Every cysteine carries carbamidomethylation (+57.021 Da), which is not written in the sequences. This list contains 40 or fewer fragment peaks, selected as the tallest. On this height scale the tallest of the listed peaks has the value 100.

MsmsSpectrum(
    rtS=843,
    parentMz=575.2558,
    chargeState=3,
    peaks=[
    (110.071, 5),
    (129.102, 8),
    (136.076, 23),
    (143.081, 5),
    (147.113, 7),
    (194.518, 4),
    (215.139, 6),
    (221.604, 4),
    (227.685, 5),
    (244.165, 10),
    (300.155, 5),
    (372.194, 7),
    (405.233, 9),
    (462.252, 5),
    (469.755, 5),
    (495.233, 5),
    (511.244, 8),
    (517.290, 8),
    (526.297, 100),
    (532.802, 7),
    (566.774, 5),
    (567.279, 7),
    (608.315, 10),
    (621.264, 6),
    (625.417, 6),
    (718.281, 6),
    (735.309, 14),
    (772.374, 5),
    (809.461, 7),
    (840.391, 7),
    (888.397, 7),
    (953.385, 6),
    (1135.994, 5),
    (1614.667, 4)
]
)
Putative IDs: {"AATHNLYSMNDCAQK": 0.99}
Modified residues: only the fixed ones; Chemical formula: C70H110N22O25S2; Calculated monoisotopic mass: 1722.7454 Da; Precursor mass error: +0.1 ppm; Intensity explained: 31%; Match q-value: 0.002
Peak assignments: imm(Y) 136.076; y6 735.309; b6 608.315; y1-H2O 129.102; b8-H2O 840.391; y1 147.113; y6-NH3 718.281; y8 953.385; y5 621.264; b2 143.081; b5 495.233; imm(H) 110.071

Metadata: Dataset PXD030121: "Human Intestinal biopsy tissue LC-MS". In terms of species, the sample is from Homo sapiens. The protease here was trypsin. The spectra come from Orbitrap Exploris 480, and fragmentation was by HCD.